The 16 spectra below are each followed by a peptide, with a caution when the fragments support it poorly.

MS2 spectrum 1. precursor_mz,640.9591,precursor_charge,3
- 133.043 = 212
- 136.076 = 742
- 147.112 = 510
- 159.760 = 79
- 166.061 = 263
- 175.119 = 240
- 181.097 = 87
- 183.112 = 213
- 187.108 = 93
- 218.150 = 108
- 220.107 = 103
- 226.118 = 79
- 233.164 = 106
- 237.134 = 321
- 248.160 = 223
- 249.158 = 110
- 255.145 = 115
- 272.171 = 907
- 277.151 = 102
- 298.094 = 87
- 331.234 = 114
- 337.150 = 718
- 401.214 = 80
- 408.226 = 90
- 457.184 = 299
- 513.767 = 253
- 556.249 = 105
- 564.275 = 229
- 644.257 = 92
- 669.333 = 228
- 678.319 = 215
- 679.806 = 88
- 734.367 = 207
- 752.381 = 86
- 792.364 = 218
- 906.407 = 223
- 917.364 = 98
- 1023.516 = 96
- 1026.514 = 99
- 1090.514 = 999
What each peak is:
y1 +R 175.119
y2 +P 272.171
y3 +E 401.214
y4 +Y 564.275
y5 +N 678.319
y6 +N 792.364
y7 +N 906.407
b3 +(cam)-FDH 457.184
b4 +V 556.249
b5 +I 669.333
y2-NH3 255.145
Imm-Y 136.076
Top candidate: (cam)-FDHVITNMNNNYEPR
Match probability: 45%
Lower-ranked matches: FDH(cam)VITNMNNNYEPR (20%); FD(cam)HVITNMNNNYEPR (5%)
Same sequence; the site is what is uncertain.

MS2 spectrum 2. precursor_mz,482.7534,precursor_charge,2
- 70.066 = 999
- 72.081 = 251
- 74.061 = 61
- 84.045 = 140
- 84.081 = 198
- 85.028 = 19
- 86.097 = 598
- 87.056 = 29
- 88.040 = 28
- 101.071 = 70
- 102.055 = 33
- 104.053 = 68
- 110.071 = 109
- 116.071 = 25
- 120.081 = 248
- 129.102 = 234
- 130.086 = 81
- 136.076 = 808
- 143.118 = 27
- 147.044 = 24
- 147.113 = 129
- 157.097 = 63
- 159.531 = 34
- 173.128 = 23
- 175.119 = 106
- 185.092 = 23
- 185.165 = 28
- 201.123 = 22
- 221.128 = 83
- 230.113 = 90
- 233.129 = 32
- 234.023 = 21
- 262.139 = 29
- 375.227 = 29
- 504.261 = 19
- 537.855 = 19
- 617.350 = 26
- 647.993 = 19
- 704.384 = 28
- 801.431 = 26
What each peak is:
y1 +K 147.113
y2 +D 262.139
y3 +L 375.227
y4 +E 504.261
y5 +L 617.350
y6 +S 704.384
y7 +P 801.431
y1-H2O 129.102
y1-NH3 130.086
a2 233.129
PS-CO internal 157.097
SL-CO internal 173.128
PS internal 185.092
SL internal 201.123
Imm-P 70.066
Imm-E-H2O 84.045
Imm-K-NH3 84.081
Imm-L/I 86.097
Imm-D 88.040
Imm-E 102.055
Imm-Y 136.076
Top candidate: YPSLELDK
Match probability: 98%

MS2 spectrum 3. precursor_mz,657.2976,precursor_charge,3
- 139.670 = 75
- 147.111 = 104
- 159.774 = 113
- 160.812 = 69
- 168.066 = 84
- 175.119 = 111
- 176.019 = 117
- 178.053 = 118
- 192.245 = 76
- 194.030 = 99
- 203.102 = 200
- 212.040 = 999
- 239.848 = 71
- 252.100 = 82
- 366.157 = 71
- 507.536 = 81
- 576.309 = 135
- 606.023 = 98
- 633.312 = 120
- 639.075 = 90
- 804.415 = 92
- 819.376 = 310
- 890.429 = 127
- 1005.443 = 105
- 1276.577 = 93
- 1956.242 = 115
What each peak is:
y1 +R 175.119
y5 633.312
y7 +GE 819.376
y8 +A 890.429
y9 +D 1005.443
b5 576.309
b7 +PM 804.415
Top candidate: KYGQVPMC(cam)DAGEQC(cam)AVR selected as M+1
Match probability: 90%

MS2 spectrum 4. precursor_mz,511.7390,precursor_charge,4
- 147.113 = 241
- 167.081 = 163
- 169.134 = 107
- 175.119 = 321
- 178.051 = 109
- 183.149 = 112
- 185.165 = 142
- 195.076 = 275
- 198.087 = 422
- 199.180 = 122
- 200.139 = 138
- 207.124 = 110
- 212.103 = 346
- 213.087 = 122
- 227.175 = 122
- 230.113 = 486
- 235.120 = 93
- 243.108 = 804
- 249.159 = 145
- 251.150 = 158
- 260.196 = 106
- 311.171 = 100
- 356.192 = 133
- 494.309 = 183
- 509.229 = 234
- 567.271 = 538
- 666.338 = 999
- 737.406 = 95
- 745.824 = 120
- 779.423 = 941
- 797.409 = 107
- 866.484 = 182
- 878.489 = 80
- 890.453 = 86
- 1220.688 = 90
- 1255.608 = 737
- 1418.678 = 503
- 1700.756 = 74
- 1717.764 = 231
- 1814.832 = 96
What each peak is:
y1 +K 147.113
y2 +L 260.196
y4 +PH 494.309
y12++ 745.824
y14 +NL 1717.764
y15 +P 1814.832
b2 +TQ 230.113
y14-NH3 1700.756
b2-H2O 212.103
b2-NH3 213.087
Top candidate: TQPNLDN(-nh3)C(cam)PFHDQPHLK
Match probability: 30%

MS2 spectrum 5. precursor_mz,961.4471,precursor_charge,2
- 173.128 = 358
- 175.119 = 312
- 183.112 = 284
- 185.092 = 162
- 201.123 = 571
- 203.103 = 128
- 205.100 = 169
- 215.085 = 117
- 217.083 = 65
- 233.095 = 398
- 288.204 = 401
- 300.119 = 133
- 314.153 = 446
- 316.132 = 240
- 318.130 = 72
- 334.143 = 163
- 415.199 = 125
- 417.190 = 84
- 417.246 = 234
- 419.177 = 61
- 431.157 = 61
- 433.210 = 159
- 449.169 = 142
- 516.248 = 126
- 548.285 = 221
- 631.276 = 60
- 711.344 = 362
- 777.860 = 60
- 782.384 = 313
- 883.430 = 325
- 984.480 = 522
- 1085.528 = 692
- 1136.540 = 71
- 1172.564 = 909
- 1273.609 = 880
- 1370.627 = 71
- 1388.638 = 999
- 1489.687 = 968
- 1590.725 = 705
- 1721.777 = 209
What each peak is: no ion series assigned
Top candidate: no reliable match

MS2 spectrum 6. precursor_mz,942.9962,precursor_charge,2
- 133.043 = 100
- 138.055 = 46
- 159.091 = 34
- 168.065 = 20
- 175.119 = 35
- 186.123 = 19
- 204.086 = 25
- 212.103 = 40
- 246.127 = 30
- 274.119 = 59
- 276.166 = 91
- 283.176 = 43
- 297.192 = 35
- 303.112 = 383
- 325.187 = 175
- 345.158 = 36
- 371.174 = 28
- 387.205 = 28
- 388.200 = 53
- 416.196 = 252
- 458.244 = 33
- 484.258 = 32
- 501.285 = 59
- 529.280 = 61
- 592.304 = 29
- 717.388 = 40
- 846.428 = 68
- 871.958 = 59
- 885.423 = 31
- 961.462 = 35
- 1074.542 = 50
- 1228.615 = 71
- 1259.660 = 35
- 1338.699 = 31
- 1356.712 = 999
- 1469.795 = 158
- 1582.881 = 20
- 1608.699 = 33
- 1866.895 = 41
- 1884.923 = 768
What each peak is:
y6 717.388
y7 +E 846.428
y8 +D 961.462
y9 +L 1074.542
y10 +K(cam) 1259.660
y11 +P 1356.712
y12 +L 1469.795
y13 +L 1582.881
y14++ +C(cam) 871.958
b3 +AAC(cam) 303.112
b4 +L 416.196
b5 +L 529.280
y2-H2O 186.123
y11-H2O 1338.699
a4 388.200
a5 501.285
C(cam)L-CO internal 246.127
C(cam)L internal 274.119
PK(cam) internal 283.176
AC(cam)L internal 345.158
C(cam)LL internal 387.205
AC(cam)LL internal 458.244
C(cam)LLP internal 484.258
Imm-C(cam) 133.043
Top candidate: AAC(cam)LLPK(cam)LDELRDEGK
Match probability: 90%

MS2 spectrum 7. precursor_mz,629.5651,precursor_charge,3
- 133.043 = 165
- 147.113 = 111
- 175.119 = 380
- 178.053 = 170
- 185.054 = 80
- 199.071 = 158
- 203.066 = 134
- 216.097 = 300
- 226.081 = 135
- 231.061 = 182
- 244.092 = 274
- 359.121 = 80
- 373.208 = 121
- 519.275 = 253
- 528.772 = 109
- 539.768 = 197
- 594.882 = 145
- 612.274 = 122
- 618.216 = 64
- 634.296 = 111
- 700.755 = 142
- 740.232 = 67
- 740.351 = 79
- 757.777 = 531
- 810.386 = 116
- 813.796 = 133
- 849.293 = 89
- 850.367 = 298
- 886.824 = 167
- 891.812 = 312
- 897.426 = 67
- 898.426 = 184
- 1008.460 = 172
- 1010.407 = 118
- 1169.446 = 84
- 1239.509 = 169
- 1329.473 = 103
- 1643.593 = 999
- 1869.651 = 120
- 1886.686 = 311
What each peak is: no ion series assigned
Top candidate: no reliable match

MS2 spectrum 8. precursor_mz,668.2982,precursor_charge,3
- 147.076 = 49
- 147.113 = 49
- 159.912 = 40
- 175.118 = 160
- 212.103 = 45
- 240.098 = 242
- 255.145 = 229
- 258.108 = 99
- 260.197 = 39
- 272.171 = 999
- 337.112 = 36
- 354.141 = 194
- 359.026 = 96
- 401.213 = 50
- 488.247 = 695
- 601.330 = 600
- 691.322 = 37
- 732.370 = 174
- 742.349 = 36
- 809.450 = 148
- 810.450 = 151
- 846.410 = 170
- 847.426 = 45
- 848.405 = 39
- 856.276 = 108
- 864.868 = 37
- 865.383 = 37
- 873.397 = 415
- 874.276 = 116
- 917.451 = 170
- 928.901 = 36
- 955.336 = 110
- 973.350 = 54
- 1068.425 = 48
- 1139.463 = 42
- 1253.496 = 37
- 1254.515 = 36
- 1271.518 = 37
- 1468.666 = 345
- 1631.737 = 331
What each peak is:
y1 +R 175.118
y2 +P 272.171
y3 +E 401.213
y4 +S 488.247
y5 +I 601.330
y6 +M 732.370
y7 +N 846.410
y8 +A 917.451
y12++ 691.322
y13 +S 1468.666
y14 +Y 1631.737
y15++ +N 873.397
b2 +EQ 258.108
b7 874.276
b8 +V 973.350
b11 +LAN 1271.518
y2-NH3 255.145
y15-NH3++ 864.868
y16-NH3++ 928.901
b2-H2O 240.098
b3-H2O 354.141
b7-H2O 856.276
b8-H2O 955.336
b9-H2O 1068.425
b10-H2O 1139.463
b11-H2O 1253.496
Top candidate: EQNYSDDVLANMISEPR and a sodium ion in place of a proton (+21.982 Da), position not fixed by the fragments
Match probability: 90%

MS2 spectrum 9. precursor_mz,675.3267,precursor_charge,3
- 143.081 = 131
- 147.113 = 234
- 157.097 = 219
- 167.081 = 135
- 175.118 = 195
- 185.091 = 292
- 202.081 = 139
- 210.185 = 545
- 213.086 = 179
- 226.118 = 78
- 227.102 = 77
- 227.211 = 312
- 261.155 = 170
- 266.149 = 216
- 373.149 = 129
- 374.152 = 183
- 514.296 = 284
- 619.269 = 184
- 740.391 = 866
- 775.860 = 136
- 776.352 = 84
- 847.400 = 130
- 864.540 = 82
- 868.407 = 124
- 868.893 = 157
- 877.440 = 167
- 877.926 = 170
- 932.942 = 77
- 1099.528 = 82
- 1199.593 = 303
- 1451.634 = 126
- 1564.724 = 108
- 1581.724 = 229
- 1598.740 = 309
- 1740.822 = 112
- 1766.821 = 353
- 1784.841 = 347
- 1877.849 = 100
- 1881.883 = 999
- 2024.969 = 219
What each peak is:
y1 +K 147.113
y2 +N 261.155
y11++ 619.269
y14 +TLF 1598.740
y16 +SV 1784.841
y17 +P 1881.883
b2 +AA 143.081
b14 1451.634
b15 +L 1564.724
b18 +QAN 1877.849
y14-NH3 1581.724
y16-H2O 1766.821
y17-NH3++ 932.942
Top candidate: AAPSVTLFPPSSEELQANK with a calcium ion in place of two protons (+37.947 Da) (unlocalised)
Match probability: 30%

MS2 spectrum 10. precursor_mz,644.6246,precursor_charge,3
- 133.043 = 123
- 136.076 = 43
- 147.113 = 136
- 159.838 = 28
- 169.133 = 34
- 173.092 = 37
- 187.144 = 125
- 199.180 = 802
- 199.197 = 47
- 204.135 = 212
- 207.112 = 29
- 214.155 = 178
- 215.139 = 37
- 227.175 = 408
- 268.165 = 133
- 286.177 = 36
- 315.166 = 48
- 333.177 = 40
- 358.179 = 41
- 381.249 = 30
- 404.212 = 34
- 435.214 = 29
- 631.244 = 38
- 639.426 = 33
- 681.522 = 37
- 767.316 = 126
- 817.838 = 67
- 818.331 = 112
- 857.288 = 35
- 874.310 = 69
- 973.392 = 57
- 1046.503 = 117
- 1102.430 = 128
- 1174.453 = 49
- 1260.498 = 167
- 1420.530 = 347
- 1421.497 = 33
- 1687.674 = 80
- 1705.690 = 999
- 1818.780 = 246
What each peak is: no ion series assigned
Top candidate: unidentified

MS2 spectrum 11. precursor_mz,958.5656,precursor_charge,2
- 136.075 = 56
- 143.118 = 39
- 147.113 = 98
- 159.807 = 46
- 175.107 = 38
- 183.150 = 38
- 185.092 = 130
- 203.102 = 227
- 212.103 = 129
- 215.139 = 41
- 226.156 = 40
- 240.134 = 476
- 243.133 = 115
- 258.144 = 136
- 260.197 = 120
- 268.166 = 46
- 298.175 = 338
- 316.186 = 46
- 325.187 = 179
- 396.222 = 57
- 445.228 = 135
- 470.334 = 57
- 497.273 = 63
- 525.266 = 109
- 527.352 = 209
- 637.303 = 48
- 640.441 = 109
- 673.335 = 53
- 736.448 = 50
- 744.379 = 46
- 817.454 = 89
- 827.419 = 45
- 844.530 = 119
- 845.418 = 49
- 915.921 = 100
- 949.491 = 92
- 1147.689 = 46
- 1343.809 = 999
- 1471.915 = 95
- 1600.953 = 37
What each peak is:
y1 +K 147.113
y2 +I 260.197
y4 +PI 470.334
y5 +G 527.352
y6 +L 640.441
y8 +GF 844.530
y10 +W(kyn)L 1147.689
y12 +PV 1343.809
y13 +K 1471.915
y13++ 736.448
y14 +E 1600.953
b2 +TT 203.102
b3 +I 316.186
b4 +E 445.228
b2-H2O 185.092
b3-H2O 298.175
a2 175.107
TI internal 215.139
KP internal 226.156
EK-H2O internal 240.134
IE internal 243.133
EK internal 258.144
LGP internal 268.166
Top candidate: TTIEKPVW(kyn)LGFLGPIIK
Match probability: 90%

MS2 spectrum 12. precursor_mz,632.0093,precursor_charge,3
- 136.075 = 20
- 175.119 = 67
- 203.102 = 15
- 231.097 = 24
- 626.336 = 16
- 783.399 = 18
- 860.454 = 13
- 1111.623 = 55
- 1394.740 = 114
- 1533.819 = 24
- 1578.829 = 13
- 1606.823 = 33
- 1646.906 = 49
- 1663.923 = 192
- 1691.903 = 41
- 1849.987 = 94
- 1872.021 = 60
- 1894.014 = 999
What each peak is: no ion series assigned
Top candidate: not identified

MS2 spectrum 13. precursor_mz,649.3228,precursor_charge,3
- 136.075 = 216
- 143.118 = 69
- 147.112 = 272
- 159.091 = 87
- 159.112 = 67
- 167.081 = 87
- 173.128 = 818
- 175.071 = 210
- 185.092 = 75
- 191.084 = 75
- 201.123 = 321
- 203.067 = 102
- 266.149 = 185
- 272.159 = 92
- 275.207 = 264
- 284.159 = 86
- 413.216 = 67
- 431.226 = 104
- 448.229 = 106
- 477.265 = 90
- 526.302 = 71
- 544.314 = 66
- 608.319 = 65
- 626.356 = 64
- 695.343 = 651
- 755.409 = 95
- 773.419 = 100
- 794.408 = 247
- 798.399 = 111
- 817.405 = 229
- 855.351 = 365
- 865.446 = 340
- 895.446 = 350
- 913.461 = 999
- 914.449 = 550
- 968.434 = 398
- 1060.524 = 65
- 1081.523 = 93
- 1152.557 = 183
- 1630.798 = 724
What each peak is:
y1 +K 147.112
y2 +K 275.207
y4 +SD 477.265
y5 +M 608.319
y6 +S 695.343
y7 +V 794.408
y8 +A 865.446
y14 1630.798
b2 +DS 203.067
b7 855.351
b8 +I 968.434
b9 +L 1081.523
b10 +A 1152.557
a2 175.071
SI-CO internal 173.128
SI internal 201.123
Imm-W 159.091
Top candidate: DSITTWEILAVSMSDKK with a sodium ion in place of a proton (+21.982 Da); the site is not settled
Match probability: 90%

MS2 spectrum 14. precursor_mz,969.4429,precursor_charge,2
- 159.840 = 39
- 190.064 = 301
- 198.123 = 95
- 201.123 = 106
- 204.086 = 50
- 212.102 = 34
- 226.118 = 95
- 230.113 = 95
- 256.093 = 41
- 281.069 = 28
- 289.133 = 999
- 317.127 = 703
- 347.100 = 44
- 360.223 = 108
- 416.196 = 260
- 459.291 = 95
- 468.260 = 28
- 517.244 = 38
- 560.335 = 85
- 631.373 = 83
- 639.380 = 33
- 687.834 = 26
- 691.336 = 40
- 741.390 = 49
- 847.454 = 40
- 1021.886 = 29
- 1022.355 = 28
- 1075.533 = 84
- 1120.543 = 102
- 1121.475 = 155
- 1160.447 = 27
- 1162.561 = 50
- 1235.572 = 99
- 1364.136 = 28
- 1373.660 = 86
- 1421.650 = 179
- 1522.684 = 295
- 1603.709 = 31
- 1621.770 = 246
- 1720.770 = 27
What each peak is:
y3 +NVK 360.223
y4 +V 459.291
y5 +T 560.335
y6 +A 631.373
y8 +SE 847.454
y11 +GSE 1120.543
y12 +D 1235.572
y14 +GE 1421.650
y15 +T 1522.684
y16 +V 1621.770
b2 +(cam)-C(cam)V 317.127
b3 +V 416.196
b4 +T 517.244
b11-H2O 1160.447
a1 190.064
a2 289.133
VT internal 201.123
Top candidate: (cam)-C(cam)VVTGEDGSESEATVNVK
Match probability: 70%

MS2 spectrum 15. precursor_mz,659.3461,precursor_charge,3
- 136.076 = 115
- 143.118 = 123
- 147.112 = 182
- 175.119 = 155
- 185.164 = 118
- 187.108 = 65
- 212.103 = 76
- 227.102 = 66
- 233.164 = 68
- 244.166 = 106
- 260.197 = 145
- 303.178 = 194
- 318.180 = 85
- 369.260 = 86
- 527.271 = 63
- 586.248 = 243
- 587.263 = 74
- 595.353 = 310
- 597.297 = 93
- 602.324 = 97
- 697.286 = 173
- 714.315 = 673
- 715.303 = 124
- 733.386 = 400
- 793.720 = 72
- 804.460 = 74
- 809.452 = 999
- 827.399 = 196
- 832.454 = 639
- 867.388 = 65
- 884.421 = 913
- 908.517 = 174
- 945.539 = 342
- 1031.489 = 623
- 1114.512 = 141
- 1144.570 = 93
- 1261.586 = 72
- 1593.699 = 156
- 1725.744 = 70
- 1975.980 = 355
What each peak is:
y1 +R 175.119
y2 +Q 303.178
y6 714.315
y7 +I 827.399
y8 +G 884.421
y9 +F 1031.489
y10 +I 1144.570
b7 733.386
b8 +V 832.454
b9 +I 945.539
y6-NH3 697.286
y8-NH3 867.388
a8 804.460
AFV internal 318.180
Top candidate: KVEGTAFVIFGIQD(-h2o)GEQR
Match probability: 65%
Lower-ranked matches: KVEGTAFVIFGIQDGE(-h2o)QR (25%)
Same sequence; the site is what is uncertain.

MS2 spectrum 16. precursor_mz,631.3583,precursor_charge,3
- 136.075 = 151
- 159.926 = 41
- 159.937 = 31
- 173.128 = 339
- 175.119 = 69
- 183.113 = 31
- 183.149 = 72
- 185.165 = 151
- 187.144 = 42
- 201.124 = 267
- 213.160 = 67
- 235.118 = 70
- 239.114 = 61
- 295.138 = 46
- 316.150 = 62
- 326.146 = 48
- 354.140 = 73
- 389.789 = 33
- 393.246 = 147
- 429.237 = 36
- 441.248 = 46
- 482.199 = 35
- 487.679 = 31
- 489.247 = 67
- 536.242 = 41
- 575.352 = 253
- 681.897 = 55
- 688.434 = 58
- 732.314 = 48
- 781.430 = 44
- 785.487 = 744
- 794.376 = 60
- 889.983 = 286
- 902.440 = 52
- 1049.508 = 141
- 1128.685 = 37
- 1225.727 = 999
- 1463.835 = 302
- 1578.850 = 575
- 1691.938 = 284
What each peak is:
y1 +R 175.119
y5 575.352
y6 +L 688.434
y7 +P 785.487
y7++ 393.246
y10 +SQK 1128.685
y11 +P 1225.727
y12++ +H 681.897
y13 +T 1463.835
y14 +N(deam) 1578.850
y15 +I 1691.938
y16++ +S 889.983
b2 +LS 201.124
b4 +IN(deam) 429.237
y14-NH3++ 781.430
b2-H2O 183.113
a2 173.128
HP internal 235.118
TH internal 239.114
SIN(deam) internal 316.150
N(deam)TH internal 354.140
PSQK internal 441.248
Top candidate: LSIN(deam)THPSQKPLSITVR
Match probability: 98%

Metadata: The sample was taken from Homo sapiens. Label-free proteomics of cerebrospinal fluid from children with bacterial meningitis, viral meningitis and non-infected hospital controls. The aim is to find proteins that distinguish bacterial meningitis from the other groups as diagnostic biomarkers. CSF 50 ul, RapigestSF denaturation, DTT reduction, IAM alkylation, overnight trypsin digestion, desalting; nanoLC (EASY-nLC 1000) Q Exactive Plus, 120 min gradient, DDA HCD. Enzyme used for proteolysis: trypsin. Fragments with a clear isotope pattern were recalculated as singly charged ions.